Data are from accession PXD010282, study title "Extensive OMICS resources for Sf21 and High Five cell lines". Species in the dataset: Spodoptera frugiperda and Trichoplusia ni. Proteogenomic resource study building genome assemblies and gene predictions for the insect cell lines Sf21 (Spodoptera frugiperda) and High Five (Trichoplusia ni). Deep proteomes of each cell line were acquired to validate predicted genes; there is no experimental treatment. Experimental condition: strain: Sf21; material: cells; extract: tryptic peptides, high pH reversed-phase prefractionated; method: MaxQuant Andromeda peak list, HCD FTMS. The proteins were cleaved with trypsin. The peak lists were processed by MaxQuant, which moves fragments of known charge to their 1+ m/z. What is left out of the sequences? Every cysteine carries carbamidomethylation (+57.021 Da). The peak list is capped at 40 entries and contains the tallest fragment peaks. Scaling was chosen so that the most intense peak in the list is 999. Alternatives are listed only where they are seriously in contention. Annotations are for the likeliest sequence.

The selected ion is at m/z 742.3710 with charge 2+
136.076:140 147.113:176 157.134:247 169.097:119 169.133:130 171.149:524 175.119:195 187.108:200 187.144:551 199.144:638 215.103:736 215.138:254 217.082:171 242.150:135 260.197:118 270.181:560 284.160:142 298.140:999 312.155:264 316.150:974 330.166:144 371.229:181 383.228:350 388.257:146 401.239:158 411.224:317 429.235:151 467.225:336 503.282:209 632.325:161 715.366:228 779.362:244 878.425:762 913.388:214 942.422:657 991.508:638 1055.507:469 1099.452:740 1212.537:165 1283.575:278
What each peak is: y1 147.113, y2 260.197, y3 388.257, y4 503.282, y5 632.325, y6 779.362, y7 942.422, y8 1055.507, b2 215.103, b3 316.150, b4 429.235, y3-NH3 371.229, y6-CH4SO 715.366, y7-CH4SO 878.425, y8-CH4SO 991.508, b3-H2O 298.140, b4-H2O 411.224, a2 187.108, a4 401.239, internal TI-CO 187.144, internal TI 215.138, internal DT 217.082, internal QL 242.150, internal DTI-H2O 312.155, internal DTI 330.166, immonium Y 136.076
What it could be:
1. VDTIIYM[+15.9949]EDQLK (prob. 0.99)
Calculated monoisotopic mass: 1482.7276 Da; Error: -0.1 ppm; Share of listed intensity explained: 66%; Cleavages seen: 10 of 11; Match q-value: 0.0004; Precursor neutral mass: 1482.727 Da; Order not fixed by the main ion series: V1-D2